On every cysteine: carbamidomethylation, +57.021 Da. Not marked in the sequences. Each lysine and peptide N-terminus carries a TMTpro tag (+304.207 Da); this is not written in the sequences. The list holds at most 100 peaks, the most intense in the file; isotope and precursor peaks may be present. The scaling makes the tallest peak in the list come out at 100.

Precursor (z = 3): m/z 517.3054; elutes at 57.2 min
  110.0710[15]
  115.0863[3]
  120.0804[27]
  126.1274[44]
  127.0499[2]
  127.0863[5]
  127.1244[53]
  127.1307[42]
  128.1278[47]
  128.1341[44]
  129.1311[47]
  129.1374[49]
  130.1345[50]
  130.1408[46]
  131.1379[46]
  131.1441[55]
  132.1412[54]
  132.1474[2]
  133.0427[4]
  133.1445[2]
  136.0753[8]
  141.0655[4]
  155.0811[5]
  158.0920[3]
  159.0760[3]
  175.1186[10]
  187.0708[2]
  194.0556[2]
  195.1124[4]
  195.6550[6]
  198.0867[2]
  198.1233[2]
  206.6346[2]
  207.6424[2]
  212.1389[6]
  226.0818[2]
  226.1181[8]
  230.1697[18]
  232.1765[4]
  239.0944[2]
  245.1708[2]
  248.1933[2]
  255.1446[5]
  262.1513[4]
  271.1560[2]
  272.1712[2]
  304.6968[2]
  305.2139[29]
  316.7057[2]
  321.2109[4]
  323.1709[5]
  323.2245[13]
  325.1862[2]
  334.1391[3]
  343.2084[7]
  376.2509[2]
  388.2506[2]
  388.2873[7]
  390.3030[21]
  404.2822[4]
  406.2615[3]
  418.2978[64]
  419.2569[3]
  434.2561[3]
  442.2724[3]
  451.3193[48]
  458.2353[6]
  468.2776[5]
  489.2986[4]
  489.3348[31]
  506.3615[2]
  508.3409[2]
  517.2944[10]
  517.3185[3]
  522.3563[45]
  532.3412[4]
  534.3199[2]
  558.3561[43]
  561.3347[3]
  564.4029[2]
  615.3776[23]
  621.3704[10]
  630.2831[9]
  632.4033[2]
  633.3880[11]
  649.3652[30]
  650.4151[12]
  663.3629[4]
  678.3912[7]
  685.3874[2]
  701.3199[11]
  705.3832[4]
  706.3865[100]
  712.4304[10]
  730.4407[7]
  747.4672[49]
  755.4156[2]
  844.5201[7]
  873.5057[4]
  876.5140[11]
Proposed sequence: IACGPPQAK, 0.99
Modifications: only the fixed ones
Molecular formula: C56[13C]14H118N14[15N]4O18S
Precursor error: +0.0 ppm
Intensity explained: 75%
Bonds covered: 8 of 8
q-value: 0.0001
Organism: Mus musculus
Order not fixed by the main ion series: none
Assignments:
ion	m/z
reporter ion	126.13
int. GP-CO	127.09
reporter ion	127.12
reporter ion	127.13
reporter ion	128.13
reporter ion	128.13
reporter ion	129.13
reporter ion	129.14
reporter ion	130.13
reporter ion	130.14
reporter ion	131.14
reporter ion	131.14
reporter ion	132.14
reporter ion	132.15
imm(C(cam))	133.04
reporter ion	133.14
int. GP	155.08
int. PP	195.11
int. PQ-CO	198.12
int. PQ	226.12
cleaved tag	305.21
int. PPQ	323.17
a1+	390.30
b1+	418.30
y1+	451.32
b2+	489.33
y2+	522.36
a3+	621.37
y3-H2O+	632.40
y3-NH3+	633.39
b3+	649.37
y3+	650.42
a4+	678.39
b4+	706.39
y4-NH3+	730.44
y4+	747.47
y5+	844.52

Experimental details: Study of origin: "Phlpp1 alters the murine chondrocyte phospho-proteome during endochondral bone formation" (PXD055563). Material from Mus musculus was analysed. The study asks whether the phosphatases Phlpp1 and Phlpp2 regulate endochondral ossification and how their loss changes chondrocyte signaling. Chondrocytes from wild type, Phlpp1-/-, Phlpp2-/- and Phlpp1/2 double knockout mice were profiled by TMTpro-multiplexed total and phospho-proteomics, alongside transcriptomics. Digestion enzyme: trypsin. Acquisition instrument: Orbitrap Fusion Lumos.